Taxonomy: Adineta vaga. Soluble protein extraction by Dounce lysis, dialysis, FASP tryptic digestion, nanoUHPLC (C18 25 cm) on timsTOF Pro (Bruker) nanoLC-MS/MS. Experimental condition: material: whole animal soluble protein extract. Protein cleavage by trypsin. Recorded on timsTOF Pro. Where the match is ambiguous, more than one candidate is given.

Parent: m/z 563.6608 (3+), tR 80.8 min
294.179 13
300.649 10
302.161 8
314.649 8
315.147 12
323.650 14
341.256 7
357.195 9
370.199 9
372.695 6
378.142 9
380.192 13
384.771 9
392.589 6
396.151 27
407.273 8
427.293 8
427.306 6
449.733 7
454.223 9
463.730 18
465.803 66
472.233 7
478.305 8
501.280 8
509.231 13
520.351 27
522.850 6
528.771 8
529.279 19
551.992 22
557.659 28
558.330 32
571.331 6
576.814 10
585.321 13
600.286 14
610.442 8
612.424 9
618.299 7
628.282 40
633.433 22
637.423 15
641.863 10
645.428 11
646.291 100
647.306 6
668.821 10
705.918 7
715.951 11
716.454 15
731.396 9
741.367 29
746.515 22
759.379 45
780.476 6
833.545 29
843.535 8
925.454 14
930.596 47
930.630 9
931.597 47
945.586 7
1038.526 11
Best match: EEHLHLPSLIILFK
Chance of being right: 99%
Also possible: n/a
Mods: none; Theoretical neutral mass: 1687.9661 Da; Precursor mass error: -3.3 ppm; Bond coverage: 12 of 13; Measured neutral mass: 1687.961 Da; Order not shown by the fragments: F13-K14
Peak identities:
y(2): 294.179
b(5)-18^2+: 314.649
b(5)^2+: 323.650
b(3)-18: 378.142
b(6)^2+: 380.192
b(3): 396.151
y(3): 407.273
int(SLII): 427.293
y(8)^2+: 465.803
b(8)^2+: 472.233
b(4): 509.231
y(4): 520.351
b(9)^2+: 528.771
precursor-18^3+: 557.659
b(10)^2+: 585.321
a(5): 618.299
b(5)-18: 628.282
y(5): 633.433
int(PSLIIL): 637.423
b(11)^2+: 641.863
b(5): 646.291
y(12)^2+: 715.951
y(12)^2+ isotope: 716.454
b(6)-18: 741.367
y(6): 746.515
b(6): 759.379
y(13)^2+: 780.476
y(7): 833.545
b(8)-18: 925.454
y(8): 930.596
y(8) isotope: 931.597
b(9)-18: 1038.526